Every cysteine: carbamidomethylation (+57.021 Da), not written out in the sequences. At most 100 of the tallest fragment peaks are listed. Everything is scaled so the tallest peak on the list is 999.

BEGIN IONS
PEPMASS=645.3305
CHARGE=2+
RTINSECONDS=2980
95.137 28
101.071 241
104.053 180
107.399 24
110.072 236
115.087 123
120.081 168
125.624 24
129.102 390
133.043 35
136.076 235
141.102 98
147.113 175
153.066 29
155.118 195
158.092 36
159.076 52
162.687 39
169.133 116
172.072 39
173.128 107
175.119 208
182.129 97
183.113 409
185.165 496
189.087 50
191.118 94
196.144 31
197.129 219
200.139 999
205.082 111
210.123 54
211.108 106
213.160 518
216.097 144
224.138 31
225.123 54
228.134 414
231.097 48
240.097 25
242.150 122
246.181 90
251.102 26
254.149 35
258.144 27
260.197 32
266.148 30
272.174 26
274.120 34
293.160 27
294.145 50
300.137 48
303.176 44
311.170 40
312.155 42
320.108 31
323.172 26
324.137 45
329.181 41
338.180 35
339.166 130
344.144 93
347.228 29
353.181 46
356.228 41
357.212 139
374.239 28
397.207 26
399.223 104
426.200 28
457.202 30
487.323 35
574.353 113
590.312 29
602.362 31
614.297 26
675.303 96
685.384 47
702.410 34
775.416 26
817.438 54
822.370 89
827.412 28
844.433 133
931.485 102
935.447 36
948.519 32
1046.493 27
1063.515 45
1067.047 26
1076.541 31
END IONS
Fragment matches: 101.071 (imm. Q), 104.053 (imm. M), 129.102 (y1-H2O), 147.113 (y1), 200.139 (a2), 210.123 (b2-H2O), 211.108 (b2-NH3), 228.134 (b2), 246.181 (y2), 311.170 (internal QSL-H2O), 329.181 (internal QSL), 356.228 (y3-H2O), 357.212 (y3-NH3), 374.239 (y3), 487.323 (y4), 574.353 (y5), 685.384 (y6-NH3), 702.410 (y6), 817.438 (y7), 931.485 (y8)
Best match: NLMNDQSLQVK (0.99)
Monoisotopic mass: 1288.6445 Da | Source protein: Importin subunit beta-1 (KAP95, Q06142) | Measured neutral mass: 1288.646 Da | Residues whose order the peaks leave open: N1-L2

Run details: The sample material stems from Saccharomyces cerevisiae. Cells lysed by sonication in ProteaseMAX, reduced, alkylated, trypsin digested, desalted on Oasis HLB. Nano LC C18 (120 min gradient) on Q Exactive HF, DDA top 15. Conditions of this sample: medium: YPD. Digestion protease: trypsin. The peptides were measured on Q Exactive HF.